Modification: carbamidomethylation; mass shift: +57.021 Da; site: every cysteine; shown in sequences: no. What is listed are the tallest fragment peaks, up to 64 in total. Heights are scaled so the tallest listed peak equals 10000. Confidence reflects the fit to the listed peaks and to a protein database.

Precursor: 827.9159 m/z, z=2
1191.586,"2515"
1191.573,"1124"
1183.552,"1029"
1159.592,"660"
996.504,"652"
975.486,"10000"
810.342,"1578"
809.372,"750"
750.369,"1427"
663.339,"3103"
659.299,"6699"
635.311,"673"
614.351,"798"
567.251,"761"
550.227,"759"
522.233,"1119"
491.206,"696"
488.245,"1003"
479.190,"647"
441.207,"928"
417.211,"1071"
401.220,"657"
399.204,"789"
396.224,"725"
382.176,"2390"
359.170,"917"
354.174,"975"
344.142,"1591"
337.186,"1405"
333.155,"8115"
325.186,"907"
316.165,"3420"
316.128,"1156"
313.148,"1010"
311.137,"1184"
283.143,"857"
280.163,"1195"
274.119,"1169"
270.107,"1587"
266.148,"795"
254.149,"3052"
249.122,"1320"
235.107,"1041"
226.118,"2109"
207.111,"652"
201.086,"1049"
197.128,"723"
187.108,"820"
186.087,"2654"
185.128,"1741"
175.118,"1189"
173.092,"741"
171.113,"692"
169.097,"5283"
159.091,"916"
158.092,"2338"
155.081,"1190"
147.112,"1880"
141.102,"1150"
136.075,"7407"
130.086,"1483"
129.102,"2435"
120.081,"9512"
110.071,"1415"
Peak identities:
y1 +K 147.112
y5 663.339
y6 +S 750.369
y8 +PQ 975.486
y8^2 488.245
y10 +AL 1159.592
b2 +NA 186.087
b3 +F 333.155
b5 +YA 567.251
y1-H2O 129.102
y1-NH3 130.086
b3-NH3 316.128
b4-NH3 479.190
b5-NH3 550.227
a2 158.092
int AL 185.128
int YA-CO 207.111
int PQ 226.118
int YA 235.107
int FY-CO 283.143
int FY 311.137
int PQS 313.148
int PQQ 354.174
int AFY 382.176
int QSPQ 441.207
F immonium 120.081
Y immonium 136.075
Leading candidate: NAFYALPQSPQQYK, 99%
Chemical formula: C77H111N19O22; Theoretical neutral mass: 1653.8151 Da; Precursor error: +1.3 ppm; Measured neutral mass: 1653.817 Da; Order not fixed by the main ion series: N1-A2, P7-Q8, P10-Y13

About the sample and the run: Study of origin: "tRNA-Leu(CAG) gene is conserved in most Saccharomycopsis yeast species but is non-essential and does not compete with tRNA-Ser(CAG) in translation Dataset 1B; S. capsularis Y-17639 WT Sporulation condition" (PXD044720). Derived from Saccharomycopsis capsularis. Sample details: strain: Y-17639; genotype: wild type; material: cells; medium: YM agar; time: 24 days; condition: sporulation. Digest: trypsin. Mass spectrometer: Q Exactive. Processing: isotope clusters collapsed and converted to charge 1; other peaks left as measured.